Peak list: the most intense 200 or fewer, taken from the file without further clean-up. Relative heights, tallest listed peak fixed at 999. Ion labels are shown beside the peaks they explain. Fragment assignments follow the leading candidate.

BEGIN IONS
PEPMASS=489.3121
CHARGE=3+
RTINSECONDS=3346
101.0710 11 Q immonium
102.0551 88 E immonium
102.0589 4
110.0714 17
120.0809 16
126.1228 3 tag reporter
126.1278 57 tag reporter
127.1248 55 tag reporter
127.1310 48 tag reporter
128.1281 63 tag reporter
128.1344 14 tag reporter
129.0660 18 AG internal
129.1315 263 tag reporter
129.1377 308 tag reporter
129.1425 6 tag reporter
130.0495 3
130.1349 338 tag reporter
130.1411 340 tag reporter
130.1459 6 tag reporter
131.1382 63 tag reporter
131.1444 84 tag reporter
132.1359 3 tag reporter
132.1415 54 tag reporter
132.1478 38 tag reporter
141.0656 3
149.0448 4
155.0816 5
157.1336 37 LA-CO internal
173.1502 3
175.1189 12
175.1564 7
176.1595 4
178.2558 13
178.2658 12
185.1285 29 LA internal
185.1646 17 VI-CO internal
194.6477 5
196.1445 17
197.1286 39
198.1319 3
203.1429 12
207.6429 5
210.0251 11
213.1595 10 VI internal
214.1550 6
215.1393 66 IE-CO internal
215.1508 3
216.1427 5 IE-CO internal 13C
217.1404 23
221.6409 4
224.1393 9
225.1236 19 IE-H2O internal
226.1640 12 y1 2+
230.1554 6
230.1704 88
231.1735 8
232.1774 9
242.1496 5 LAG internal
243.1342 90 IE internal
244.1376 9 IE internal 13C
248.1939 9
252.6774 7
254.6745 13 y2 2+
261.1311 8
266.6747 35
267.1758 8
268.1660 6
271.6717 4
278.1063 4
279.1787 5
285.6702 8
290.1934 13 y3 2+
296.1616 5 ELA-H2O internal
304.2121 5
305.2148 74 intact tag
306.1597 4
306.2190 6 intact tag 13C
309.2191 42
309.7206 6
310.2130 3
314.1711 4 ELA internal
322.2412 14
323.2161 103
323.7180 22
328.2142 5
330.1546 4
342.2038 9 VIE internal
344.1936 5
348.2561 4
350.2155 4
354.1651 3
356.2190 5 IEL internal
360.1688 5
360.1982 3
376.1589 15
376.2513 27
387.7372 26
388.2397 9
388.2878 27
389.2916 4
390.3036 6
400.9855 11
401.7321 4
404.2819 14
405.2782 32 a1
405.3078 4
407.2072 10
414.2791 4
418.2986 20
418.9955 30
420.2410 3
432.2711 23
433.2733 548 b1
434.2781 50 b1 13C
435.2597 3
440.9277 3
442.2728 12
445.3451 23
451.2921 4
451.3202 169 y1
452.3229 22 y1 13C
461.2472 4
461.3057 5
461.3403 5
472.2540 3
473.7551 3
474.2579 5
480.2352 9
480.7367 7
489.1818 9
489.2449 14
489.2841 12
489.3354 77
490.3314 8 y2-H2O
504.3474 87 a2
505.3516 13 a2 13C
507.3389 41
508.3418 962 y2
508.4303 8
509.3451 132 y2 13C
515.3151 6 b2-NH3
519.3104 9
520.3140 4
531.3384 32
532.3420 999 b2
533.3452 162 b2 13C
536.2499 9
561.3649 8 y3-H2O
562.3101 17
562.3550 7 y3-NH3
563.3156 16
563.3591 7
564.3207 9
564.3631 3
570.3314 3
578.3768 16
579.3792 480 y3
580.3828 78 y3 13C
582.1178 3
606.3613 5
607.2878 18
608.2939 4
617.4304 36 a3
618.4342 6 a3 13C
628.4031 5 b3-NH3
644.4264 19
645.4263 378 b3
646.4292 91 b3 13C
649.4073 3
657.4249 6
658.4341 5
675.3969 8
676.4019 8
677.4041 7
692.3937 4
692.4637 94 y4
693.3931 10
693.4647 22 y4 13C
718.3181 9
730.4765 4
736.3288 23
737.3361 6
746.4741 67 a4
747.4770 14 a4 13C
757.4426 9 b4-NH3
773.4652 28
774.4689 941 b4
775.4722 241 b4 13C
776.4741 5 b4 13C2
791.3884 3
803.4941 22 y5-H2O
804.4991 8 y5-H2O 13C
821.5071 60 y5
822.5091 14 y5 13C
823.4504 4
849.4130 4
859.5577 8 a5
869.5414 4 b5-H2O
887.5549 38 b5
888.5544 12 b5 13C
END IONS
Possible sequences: {"(+304.21)-QVIELAGK(+304.21)": 0.99}
Chemical formula: C54[13C]14H118N12[15N]4O18; Precursor error: -1.1 ppm; Share of listed intensity explained: 85%; Cleavages seen: 7 of 7; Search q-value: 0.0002; Protein match: Periostin (Postn, Q62009); Position in protein: 374-381; Precursor neutral mass: 1464.914 Da; Residues the ladder does not order: none

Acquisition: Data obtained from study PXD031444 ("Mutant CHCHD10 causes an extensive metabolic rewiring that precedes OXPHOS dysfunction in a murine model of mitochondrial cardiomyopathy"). The sample derives from Mus musculus. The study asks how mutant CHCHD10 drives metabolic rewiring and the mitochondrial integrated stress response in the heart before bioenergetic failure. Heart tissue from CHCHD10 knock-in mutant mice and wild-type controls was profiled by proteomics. Sample conditions: material: heart. Enzyme used for proteolysis: trypsin. Spectra were recorded on Orbitrap Fusion Lumos using HCD fragmentation.